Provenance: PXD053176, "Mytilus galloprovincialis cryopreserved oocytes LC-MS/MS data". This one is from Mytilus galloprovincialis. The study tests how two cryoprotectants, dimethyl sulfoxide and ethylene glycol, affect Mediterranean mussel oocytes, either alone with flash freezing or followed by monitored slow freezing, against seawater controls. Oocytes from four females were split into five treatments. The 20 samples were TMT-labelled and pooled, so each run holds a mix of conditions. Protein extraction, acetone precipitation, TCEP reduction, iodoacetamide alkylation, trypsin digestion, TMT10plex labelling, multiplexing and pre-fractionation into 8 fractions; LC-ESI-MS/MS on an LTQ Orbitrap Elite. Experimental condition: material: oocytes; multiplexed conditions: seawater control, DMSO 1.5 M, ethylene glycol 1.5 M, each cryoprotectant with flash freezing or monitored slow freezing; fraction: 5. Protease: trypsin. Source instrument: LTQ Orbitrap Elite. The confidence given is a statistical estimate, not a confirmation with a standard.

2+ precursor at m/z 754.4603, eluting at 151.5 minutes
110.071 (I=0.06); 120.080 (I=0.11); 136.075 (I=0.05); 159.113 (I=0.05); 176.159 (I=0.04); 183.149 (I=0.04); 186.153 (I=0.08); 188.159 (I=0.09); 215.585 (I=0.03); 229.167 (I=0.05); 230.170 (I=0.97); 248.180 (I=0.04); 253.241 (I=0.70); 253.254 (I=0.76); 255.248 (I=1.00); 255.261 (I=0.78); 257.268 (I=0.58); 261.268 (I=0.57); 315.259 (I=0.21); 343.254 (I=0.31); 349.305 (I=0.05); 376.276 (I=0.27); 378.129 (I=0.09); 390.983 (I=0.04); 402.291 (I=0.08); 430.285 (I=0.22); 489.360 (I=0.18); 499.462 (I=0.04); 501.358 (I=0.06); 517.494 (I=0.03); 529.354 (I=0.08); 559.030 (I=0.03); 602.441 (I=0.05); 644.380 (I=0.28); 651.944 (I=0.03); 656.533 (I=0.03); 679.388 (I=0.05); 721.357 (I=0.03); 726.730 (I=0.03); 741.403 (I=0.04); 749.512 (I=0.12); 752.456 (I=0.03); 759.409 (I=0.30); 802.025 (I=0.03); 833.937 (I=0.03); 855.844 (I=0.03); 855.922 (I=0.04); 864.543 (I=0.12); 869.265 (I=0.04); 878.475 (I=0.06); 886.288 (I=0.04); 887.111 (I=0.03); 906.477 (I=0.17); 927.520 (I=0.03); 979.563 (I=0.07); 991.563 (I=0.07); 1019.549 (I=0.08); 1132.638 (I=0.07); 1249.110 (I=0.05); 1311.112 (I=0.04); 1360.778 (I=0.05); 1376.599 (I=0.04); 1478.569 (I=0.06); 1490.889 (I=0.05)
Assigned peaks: y1 376.276 | y2 489.360 | y3 602.441 | y4 749.512 | y5 864.543 | y6 979.563 | b1 343.254 | b2 430.285 | b3 529.354 | b4 644.380 | b5 759.409 | b6 906.477 | b7 1019.549 | b8 1132.638 | b5-H2O 741.403 | a1 315.259 | a2 402.291 | a3 501.358 | a6 878.475 | a7 991.563 | internal N(deam)DF 378.129 | immonium F 120.080 | whole tag 230.170
Candidate: (tmt)-LSVN(deam)DFIIK(tmt)
Probability: 99%
Calculated monoisotopic mass: 1506.9063 Da
Mass error: -0.2 ppm
Share of listed intensity explained: 41%
Bonds covered: 8 of 8
From protein: Acetyltransferase component of pyruvate dehydrogenase complex (MGAL_10B087080, A0A8B6D7A5)
Precursor neutral mass: 1506.906 Da